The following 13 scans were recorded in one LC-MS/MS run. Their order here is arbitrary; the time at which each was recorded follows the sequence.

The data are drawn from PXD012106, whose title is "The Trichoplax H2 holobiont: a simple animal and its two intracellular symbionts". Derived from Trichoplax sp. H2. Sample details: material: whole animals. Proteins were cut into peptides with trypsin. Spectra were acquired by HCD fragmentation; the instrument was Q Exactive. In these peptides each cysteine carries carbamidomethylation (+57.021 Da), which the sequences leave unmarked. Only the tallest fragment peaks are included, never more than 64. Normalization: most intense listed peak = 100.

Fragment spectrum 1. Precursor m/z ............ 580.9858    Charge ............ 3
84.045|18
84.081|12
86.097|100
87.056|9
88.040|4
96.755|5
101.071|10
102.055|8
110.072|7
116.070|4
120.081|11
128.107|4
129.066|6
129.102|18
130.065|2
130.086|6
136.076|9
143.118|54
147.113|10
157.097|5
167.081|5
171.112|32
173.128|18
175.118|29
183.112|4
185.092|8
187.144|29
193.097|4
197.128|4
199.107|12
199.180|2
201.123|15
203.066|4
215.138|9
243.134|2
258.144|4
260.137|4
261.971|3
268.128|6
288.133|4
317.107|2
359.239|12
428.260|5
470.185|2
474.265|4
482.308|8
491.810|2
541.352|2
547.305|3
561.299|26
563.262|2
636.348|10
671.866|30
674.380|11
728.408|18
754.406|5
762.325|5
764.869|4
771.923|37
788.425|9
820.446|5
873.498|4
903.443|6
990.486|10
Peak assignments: 175.118 -> y1 +R; 541.352 -> y4 +PIR; 491.810 -> y8^2+; 636.348 -> y10^2+ +CE; 671.866 -> y11^2+ +A; 728.408 -> y12^2+ +L; 771.923 -> y13^2+ +S; 820.446 -> y14^2+ +P; 547.305 -> y14^3+; 199.107 -> b2 +TP; 268.128 -> b3-H2O; 171.112 -> a2; 258.144 -> a3; 84.045 -> E-H2O immonium; 86.097 -> L/I immonium; 101.071 -> Q immonium; 102.055 -> E immonium
Peptide: TPSLACEVTLQPIRR 0.99
Another precursor seems to contribute: GLSDNLSDLAR, 2+, precursor 580.80. Ions: 359.239 -> y3; 474.265 -> y4; 561.299 -> y5; 674.380 -> y6; 788.425 -> y7; 990.486 -> y9
RT (min): 170.5

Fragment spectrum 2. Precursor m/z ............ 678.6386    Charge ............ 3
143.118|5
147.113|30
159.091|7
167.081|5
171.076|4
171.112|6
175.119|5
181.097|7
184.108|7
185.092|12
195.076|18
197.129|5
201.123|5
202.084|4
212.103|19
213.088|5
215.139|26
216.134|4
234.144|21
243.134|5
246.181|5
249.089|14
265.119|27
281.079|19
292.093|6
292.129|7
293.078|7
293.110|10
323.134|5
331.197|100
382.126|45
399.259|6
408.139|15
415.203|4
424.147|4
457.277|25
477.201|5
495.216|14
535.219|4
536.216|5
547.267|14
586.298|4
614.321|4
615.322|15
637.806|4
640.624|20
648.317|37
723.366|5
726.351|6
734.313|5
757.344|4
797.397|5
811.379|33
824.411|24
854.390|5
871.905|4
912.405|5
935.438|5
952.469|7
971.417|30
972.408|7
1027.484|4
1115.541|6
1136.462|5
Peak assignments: 147.113 -> y1 +K; 234.144 -> y2 +S; 331.197 -> y3 +P; 547.267 -> y5 +TD; 648.317 -> y6 +T; 811.379 -> y7 +Y; 971.417 -> y8 +C; 854.390 -> y15^2+; 640.624 -> y17^3+ +PD; 212.103 -> b2 +NP; 216.134 -> y2-H2O; 477.201 -> y8-H2O^2+; 195.076 -> b2-NH3; 424.147 -> b4-NH3; 184.108 -> a2; 167.081 -> internal PS-H2O; 185.092 -> internal PS; 213.088 -> internal PD; 265.119 -> internal YT; 159.091 -> W immonium
Peptide: NPDNKPGGPWCYTTDPSK 0.99
RT (min): 113.9

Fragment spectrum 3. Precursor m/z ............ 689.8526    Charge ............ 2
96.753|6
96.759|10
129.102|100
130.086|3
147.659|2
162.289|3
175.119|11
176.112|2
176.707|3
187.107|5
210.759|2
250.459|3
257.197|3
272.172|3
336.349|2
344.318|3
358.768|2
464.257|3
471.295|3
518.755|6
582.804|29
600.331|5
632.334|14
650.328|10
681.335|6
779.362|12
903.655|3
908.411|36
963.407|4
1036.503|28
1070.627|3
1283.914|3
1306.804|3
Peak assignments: 175.119 -> y1 +R; 464.257 -> y4 +AFA; 650.328 -> y6 +GE; 779.362 -> y7 +E; 908.411 -> y8 +E; 1036.503 -> y9 +K; 518.755 -> y9^2+; 582.804 -> y10^2+ +K; 632.334 -> y11^2+ +V; 471.295 -> b4; 600.331 -> b5 +E; 187.107 -> a2; 681.335 -> prec-NH3^2+; 257.197 -> internal KK
Peptide: DVKKEEGEAFAR 0.99
RT (min): 48.5

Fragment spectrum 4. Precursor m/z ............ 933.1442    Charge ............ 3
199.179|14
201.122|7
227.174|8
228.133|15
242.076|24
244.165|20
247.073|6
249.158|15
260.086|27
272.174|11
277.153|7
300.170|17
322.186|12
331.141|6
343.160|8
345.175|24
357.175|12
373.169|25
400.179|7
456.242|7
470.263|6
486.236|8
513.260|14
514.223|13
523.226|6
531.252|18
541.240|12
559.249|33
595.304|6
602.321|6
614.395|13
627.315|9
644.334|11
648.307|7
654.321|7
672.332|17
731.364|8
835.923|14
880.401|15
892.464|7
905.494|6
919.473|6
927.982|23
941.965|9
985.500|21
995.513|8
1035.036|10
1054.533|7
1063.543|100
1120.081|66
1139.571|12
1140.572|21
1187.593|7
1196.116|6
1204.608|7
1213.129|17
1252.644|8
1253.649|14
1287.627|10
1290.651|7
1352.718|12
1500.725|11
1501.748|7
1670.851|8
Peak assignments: 244.165 -> y2 +PK; 614.395 -> y5 +RLT; 995.513 -> y8 +HED; 1287.627 -> y10 +YE; 1500.725 -> y12 +NV; 1670.851 -> y14 +GI; 835.923 -> y14^2+; 892.464 -> y15^2+ +L; 927.982 -> y16^2+ +A; 985.500 -> y17^2+ +D; 1035.036 -> y18^2+ +V; 1063.543 -> y19^2+ +G; 1120.081 -> y20^2+ +L; 1213.129 -> y21^2+ +W; 260.086 -> b3 +GSD; 373.169 -> b4 +L; 559.249 -> b5 +W; 672.332 -> b6 +L; 919.473 -> y16-NH3^2+; 1054.533 -> y19-H2O^2+; 1204.608 -> y21-NH3^2+; 242.076 -> b3-H2O; 541.240 -> b5-H2O; 654.321 -> b6-H2O; 345.175 -> a4; 531.252 -> a5; 644.334 -> a6; 228.133 -> internal IN; 272.174 -> internal LW-CO; 300.170 -> internal LW; 343.160 -> internal GVDA; 357.175 -> internal DALG
Peptide: GSDLWLGVDALGINVYEHEDRLTPK 0.99
RT (min): 412.5

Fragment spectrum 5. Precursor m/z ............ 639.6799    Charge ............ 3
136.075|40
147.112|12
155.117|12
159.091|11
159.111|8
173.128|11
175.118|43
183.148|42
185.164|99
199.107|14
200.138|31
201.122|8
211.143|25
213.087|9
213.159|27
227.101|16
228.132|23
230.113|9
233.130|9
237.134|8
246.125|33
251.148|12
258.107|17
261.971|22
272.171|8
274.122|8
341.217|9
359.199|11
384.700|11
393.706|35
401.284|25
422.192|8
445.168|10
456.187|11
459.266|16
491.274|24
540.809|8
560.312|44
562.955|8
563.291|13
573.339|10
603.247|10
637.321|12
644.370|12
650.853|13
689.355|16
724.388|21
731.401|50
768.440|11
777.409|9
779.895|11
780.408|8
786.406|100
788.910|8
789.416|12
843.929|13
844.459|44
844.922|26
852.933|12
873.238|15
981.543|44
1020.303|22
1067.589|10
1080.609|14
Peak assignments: 175.118 -> y1 +R; 401.284 -> y3 +LL; 573.339 -> y5 +GD; 644.370 -> y6 +A; 731.401 -> y7 +S; 981.543 -> y9 +HL; 491.274 -> y9^2+; 1080.609 -> y10 +V; 540.809 -> y10^2+; 650.853 -> y12^2+ +GY; 724.388 -> y13^2+ +F; 788.910 -> y14^2+ +E; 852.933 -> y15^2+ +Q; 213.159 -> b2 +IV; 341.217 -> b3 +Q; 637.321 -> b11^2+; 779.895 -> y14-H2O^2+; 843.929 -> y15-H2O^2+; 185.164 -> a2; 136.075 -> Y immonium; 789.416 -> y14^2+ iso1
Peptide: IVQEFGYVHLSAGDLLR 0.99
RT (min): 400.1

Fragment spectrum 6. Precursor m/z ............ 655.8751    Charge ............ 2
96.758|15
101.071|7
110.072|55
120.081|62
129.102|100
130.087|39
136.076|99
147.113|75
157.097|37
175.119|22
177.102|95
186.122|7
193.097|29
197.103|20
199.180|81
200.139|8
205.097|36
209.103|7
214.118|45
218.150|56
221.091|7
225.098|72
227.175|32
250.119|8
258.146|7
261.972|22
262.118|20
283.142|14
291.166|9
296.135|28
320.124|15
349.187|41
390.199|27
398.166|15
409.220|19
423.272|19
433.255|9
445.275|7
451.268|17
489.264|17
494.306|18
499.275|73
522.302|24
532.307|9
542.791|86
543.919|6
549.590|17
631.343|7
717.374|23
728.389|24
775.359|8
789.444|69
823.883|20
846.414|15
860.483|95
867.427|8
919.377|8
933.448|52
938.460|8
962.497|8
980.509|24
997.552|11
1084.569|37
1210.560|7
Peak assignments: 147.113 -> y1 +K; 218.150 -> y2 +A; 445.275 -> y4 +NL; 532.307 -> y5 +S; 789.444 -> y8 +GSL; 860.483 -> y9 +A; 499.275 -> y10^2+ +H; 1084.569 -> y11 +S; 542.791 -> y11^2+; 227.175 -> b2 +LI; 451.268 -> b4 +SH; 522.302 -> b5 +A; 980.509 -> b10; 129.102 -> y1-H2O; 130.087 -> y1-NH3; 200.139 -> y2-H2O; 433.255 -> b4-H2O; 962.497 -> b10-H2O; 199.180 -> a2; 423.272 -> a4; 494.306 -> a5; 197.103 -> internal SH-CO; 209.103 -> internal HA; 225.098 -> internal SH; 258.146 -> internal GSL; 296.135 -> internal SHA; 409.220 -> internal ISHA; 110.072 -> H immonium
Peptide: LISHAGSLSNLAK 0.99
Another precursor seems to contribute: VGGYSEVEVNEK, 2+, precursor 655.32. Ions: 157.097 -> b2; 214.118 -> b3; 390.199 -> y3; 489.264 -> y4; 717.374 -> y6; 846.414 -> y7; 933.448 -> y8; 1210.560 -> y11
RT (min): 91.4

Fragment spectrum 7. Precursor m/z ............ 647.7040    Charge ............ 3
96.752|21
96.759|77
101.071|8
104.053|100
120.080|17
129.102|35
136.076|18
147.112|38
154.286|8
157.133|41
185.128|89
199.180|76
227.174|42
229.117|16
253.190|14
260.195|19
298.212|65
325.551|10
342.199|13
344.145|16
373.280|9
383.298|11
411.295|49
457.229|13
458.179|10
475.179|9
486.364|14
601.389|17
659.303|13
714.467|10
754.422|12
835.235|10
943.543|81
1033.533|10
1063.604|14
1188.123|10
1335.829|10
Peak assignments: 147.112 -> y1 +K; 260.195 -> y2 +L; 373.280 -> y3 +L; 486.364 -> y4 +L; 601.389 -> y5 +D; 714.467 -> y6 +L; 943.543 -> y8 +DN; 185.128 -> b2 +IA; 298.212 -> b3 +I; 411.295 -> b4 +I; 754.422 -> b7 +IDD; 129.102 -> y1-H2O; 157.133 -> a2; 383.298 -> a4; 199.180 -> internal II-CO; 227.174 -> internal II; 229.117 -> internal ID; 342.199 -> internal IID; 344.145 -> internal IDD; 457.229 -> internal IIDD; 104.053 -> M immonium
Peptide: IAIIIDDMIDNLDLLLK 0.99
RT (min): 431.1

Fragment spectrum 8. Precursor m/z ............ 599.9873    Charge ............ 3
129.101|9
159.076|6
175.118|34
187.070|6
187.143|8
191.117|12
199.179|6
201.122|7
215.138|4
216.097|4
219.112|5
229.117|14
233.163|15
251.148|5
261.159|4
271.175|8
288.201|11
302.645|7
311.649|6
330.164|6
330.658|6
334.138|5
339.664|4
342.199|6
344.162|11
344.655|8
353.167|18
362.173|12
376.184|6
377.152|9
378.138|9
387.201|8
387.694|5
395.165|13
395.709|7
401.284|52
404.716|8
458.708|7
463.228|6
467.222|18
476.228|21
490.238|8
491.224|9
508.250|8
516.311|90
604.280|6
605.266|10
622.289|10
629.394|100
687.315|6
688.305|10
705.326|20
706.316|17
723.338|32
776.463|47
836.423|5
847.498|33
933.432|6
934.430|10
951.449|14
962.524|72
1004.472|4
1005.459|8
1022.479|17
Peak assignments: 175.118 -> y1 +R; 288.201 -> y2 +I; 401.284 -> y3 +L; 516.311 -> y4 +D; 629.394 -> y5 +L; 776.463 -> y6 +F; 847.498 -> y7 +A; 962.524 -> y8 +D; 395.165 -> b3 +QEH; 508.250 -> b4 +I; 622.289 -> b5 +N; 311.649 -> b5^2+; 723.338 -> b6 +T; 362.173 -> b6^2+; 836.423 -> b7 +L; 951.449 -> b8 +D; 476.228 -> b8^2+; 1022.479 -> b9 +A; 271.175 -> y2-NH3; 377.152 -> b3-H2O; 378.138 -> b3-NH3; 490.238 -> b4-H2O; 491.224 -> b4-NH3; 604.280 -> b5-H2O; 605.266 -> b5-NH3; 302.645 -> b5-H2O^2+; 705.326 -> b6-H2O; 706.316 -> b6-NH3; 353.167 -> b6-H2O^2+; 933.432 -> b8-H2O; 467.222 -> b8-H2O^2+; 1004.472 -> b9-H2O; 1005.459 -> b9-NH3; 159.076 -> internal DA-CO; 187.070 -> internal DA; 187.143 -> internal TL-CO; 191.117 -> internal AF-CO; 201.122 -> internal LD-CO; 215.138 -> internal TL; 216.097 -> internal NT; 219.112 -> internal AF; 229.117 -> internal LD; 233.163 -> internal FL-CO; 251.148 -> internal HI; 261.159 -> internal FL; 330.164 -> internal TLD; 334.138 -> internal DAF; 342.199 -> internal LDL; 376.184 -> internal FLD
Peptide: QEHINTLDAFLDLIR 0.99
RT (min): 416.2

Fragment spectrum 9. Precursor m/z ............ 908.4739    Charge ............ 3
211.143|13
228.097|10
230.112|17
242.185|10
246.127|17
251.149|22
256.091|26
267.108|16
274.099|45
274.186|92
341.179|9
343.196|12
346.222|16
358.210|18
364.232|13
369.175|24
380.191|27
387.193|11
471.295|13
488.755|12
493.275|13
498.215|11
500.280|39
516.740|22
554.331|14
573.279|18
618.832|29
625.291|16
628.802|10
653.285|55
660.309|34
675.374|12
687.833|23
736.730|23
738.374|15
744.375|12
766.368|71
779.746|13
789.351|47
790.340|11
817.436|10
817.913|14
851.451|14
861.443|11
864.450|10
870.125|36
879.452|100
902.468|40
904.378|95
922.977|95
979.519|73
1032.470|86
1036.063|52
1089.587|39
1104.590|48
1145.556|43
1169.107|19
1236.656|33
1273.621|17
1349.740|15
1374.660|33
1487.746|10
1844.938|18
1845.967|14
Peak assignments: 274.186 -> y2 +VR; 500.280 -> y4 +PE; 660.309 -> y5 +C; 789.351 -> y6 +E; 904.378 -> y7 +D; 1032.470 -> y8 +K; 516.740 -> y8^2+; 1145.556 -> y9 +L; 573.279 -> y9^2+; 1273.621 -> y10 +Q; 1374.660 -> y11 +T; 687.833 -> y11^2+; 1487.746 -> y12 +L; 744.375 -> y12^2+; 817.913 -> y13^2+ +F; 1844.938 -> y15 +PL; 922.977 -> y15^2+; 979.519 -> y16^2+ +L; 1036.063 -> y17^2+ +L; 1104.590 -> y18^2+ +H; 1169.107 -> y19^2+ +E; 817.436 -> y20^3+ +I; 870.125 -> y22^3+ +GT; 274.099 -> b3 +DGT; 653.285 -> b6 +IEH; 766.368 -> b7 +L; 879.452 -> b8 +L; 488.755 -> b9^2+ +P; 1089.587 -> b10 +L; 1236.656 -> b11 +F; 618.832 -> b11^2+; 1349.740 -> b12 +L; 675.374 -> b12^2+; 628.802 -> y10-NH3^2+; 256.091 -> b3-H2O; 369.175 -> b4-H2O; 498.215 -> b5-H2O; 861.443 -> b8-H2O; 625.291 -> a6; 738.374 -> a7; 902.468 -> prec-H2O^3+; 211.143 -> internal LP; 230.112 -> internal TQ; 242.185 -> internal LK; 251.149 -> internal HL; 267.108 -> internal EH; 343.196 -> internal LTQ; 358.210 -> internal PLF; 364.232 -> internal HLL; 380.191 -> internal IEH; 471.295 -> internal LPLF; 493.275 -> internal IEHL
Peptide: DGTIEHLLPLFLTQLKDECPEVR 0.99
RT (min): 417.2

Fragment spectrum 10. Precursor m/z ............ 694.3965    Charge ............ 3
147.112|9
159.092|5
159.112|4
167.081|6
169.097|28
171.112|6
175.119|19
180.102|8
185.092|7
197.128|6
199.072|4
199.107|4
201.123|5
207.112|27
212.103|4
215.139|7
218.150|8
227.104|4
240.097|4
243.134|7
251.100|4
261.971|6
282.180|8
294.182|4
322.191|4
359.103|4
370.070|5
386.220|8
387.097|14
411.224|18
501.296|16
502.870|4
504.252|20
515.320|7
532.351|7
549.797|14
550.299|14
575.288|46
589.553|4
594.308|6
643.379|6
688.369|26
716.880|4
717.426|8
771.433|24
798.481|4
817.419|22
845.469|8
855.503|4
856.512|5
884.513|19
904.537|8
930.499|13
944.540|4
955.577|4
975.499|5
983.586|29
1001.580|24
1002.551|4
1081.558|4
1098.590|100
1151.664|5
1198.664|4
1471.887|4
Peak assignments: 175.119 -> y1 +R; 504.252 -> y4 +NTN; 575.288 -> y5 +A; 688.369 -> y6 +I; 817.419 -> y7 +E; 930.499 -> y8 +L; 1098.590 -> y10 +PA; 549.797 -> y10^2+; 515.320 -> b5; 643.379 -> b6 +Q; 322.191 -> b6^2+; 771.433 -> b7 +Q; 386.220 -> b7^2+; 884.513 -> b8 +I; 983.586 -> b9 +V; 1151.664 -> b11 +PA; 1081.558 -> y10-NH3; 169.097 -> internal PA; 197.128 -> internal VP; 201.123 -> internal IS; 215.139 -> internal LE-CO; 243.134 -> internal LE; 282.180 -> internal PAL; 411.224 -> internal PALE; 550.299 -> y10^2+ iso1
Peptide: KISSVQQIVPALEIANTNR 0.99
RT (min): 360.2

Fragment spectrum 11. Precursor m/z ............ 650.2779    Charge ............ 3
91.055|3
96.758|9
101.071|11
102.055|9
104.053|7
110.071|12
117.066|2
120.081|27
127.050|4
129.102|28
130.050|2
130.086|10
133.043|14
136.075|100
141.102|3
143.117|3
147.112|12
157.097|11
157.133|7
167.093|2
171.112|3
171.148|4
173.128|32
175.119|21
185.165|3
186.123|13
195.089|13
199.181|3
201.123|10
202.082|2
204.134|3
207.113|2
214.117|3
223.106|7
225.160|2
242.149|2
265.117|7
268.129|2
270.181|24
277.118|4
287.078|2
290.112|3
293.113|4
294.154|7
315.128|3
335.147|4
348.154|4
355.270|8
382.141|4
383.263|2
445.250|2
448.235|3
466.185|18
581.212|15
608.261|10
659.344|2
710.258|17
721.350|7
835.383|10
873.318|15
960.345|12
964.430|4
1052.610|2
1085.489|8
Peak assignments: 175.119 -> y1 +R; 335.147 -> y2 +C; 466.185 -> y3 +M; 581.212 -> y4 +D; 710.258 -> y5 +E; 873.318 -> y6 +Y; 960.345 -> y7 +S; 157.097 -> b2 +VG; 270.181 -> b3 +L; 383.263 -> b4 +I; 129.102 -> a2; 355.270 -> a4; 143.117 -> internal GL-CO; 171.112 -> internal GL; 202.082 -> internal NS; 265.117 -> internal YE-CO; 293.113 -> internal YE; 102.055 -> E immonium; 104.053 -> M immonium; 133.043 -> C(cam) immonium; 136.075 -> Y immonium
Peptide: VGLIGSCTNSSYEDMCR 0.99
RT (min): 170.8

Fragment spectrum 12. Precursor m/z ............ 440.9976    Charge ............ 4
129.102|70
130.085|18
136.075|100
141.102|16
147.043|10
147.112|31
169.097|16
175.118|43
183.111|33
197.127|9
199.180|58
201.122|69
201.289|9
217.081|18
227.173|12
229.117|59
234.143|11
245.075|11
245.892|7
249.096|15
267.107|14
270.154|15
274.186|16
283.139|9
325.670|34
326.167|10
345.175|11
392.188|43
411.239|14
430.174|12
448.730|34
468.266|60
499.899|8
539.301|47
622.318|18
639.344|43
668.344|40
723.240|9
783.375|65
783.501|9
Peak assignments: 175.118 -> y1 +R; 274.186 -> y2 +V; 468.266 -> y4 +GH; 539.301 -> y5 +A; 270.154 -> y5^2+; 668.344 -> y6 +E; 783.375 -> y7 +D; 392.188 -> y7^2+; 448.730 -> y8^2+ +L; 229.117 -> b2 +DL; 639.344 -> b6; 325.670 -> y6-H2O^2+; 622.318 -> b6-NH3; 201.122 -> a2; 141.102 -> internal PA-CO; 169.097 -> internal PA; 199.180 -> internal IL-CO; 217.081 -> internal DE-CO; 227.173 -> internal IL; 245.075 -> internal DE; 283.139 -> internal PAN
Peptide: DLKPANILLDEAGHVR 0.99
RT (min): 392.0

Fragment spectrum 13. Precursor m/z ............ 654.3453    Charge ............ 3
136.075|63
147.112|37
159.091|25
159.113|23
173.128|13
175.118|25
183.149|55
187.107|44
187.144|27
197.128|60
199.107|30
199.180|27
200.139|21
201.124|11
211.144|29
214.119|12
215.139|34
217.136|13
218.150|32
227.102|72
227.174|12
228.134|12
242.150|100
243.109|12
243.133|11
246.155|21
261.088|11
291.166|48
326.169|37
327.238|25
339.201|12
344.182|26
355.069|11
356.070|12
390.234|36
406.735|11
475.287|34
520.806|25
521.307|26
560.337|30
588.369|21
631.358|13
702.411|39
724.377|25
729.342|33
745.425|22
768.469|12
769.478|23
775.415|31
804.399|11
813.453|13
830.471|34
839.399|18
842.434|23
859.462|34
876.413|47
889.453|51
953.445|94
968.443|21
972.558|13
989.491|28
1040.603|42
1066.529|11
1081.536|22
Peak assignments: 147.112 -> y1 +K; 291.166 -> y3 +SG; 390.234 -> y4 +V; 560.337 -> y6 +GI; 745.425 -> y8 +NA; 859.462 -> y9 +N; 972.558 -> y10 +I; 729.342 -> b7; 876.413 -> b8 +F; 989.491 -> b9 +L; 187.107 -> y2-NH3; 842.434 -> y9-NH3; 227.102 -> b2-NH3; 326.169 -> b3-NH3; 242.150 -> internal AGI; 243.109 -> internal NAG
Peptide: KDVGDVDFLINNAGIVSGK 0.90
RT (min): 345.7